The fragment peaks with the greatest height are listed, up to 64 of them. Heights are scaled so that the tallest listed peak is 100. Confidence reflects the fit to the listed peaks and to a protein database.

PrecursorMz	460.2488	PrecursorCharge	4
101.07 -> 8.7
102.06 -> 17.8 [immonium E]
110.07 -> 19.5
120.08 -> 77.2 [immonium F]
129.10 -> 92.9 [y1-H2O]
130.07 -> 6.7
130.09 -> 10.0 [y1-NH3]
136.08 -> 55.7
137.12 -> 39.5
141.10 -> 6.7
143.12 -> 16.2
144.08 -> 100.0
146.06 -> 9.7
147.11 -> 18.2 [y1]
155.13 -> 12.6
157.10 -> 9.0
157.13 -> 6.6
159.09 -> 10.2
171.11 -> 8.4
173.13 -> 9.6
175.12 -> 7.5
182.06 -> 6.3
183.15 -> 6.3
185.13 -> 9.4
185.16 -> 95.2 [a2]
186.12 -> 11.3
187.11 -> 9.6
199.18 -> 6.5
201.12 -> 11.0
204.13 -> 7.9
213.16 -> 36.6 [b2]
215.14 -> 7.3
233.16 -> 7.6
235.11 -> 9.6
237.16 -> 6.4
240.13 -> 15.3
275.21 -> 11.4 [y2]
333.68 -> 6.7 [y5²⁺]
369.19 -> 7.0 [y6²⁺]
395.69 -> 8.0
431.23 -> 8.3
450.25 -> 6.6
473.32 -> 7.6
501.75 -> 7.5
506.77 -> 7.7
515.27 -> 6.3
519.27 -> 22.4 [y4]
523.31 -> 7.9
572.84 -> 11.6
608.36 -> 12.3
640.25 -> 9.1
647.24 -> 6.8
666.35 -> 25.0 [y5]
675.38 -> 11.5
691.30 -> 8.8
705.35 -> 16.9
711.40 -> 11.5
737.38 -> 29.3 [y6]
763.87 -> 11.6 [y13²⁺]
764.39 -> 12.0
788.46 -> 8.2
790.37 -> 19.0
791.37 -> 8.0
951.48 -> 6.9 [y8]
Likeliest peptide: VLVGKNFEDVAFDEKK, high, 99%
Calculated monoisotopic mass: 1836.9622 Da | Share of listed intensity explained: 42% | Measured neutral mass: 1836.966 Da | Order not fixed by the main ion series: V1-L2, G4-E8, D9-V10, D13-E14

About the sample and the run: Sample species: Homo sapiens. Sample conditions: material: prostate tissue (FFPE radical prostatectomy); extract: whole cell protein extract, SAX fractionated; method: Super-SILAC spike-in reference, Q Exactive. Protease for the digest: trypsin. Precursors were fragmented using HCD.